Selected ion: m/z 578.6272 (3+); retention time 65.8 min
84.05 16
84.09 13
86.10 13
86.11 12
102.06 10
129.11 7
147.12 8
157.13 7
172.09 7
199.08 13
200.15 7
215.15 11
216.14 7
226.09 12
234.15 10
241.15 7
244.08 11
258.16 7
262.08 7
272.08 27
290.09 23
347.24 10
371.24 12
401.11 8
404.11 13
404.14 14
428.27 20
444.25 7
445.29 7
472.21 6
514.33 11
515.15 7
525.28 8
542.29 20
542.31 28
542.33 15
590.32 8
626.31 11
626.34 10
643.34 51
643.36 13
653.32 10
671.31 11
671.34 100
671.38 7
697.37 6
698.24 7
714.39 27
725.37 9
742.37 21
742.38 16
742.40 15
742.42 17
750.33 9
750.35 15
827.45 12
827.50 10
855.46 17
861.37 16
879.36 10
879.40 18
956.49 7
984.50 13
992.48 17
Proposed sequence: RTIGNEALEC(cam)ENISK (near certain, 99%)
Mods: carbamidomethylation on C10; Chemical formula: C70H120N22O27S; Monoisotopic mass: 1732.8414 Da; Error: +10.6 ppm; Explained intensity: 36%; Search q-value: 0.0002; Measured neutral mass: 1732.860 Da
Fragment matches: b6 = 671.34; b5 = 542.31; b4 = 428.27; y7 = 879.40; y8 = 992.48; b8 = 855.46; b7 = 742.38; y7-H2O = 861.37; y6 = 750.35; b9 = 984.50; b3 = 371.24; y2 = 234.15; b7-NH3 = 725.37; b5-NH3 = 525.28; y5 = 590.32; b2 = 258.16; y4-NH3 = 444.25

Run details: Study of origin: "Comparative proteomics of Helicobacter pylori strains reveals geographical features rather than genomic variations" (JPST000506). The sample: organism: Helicobacter pylori. Protein cleavage by trypsin.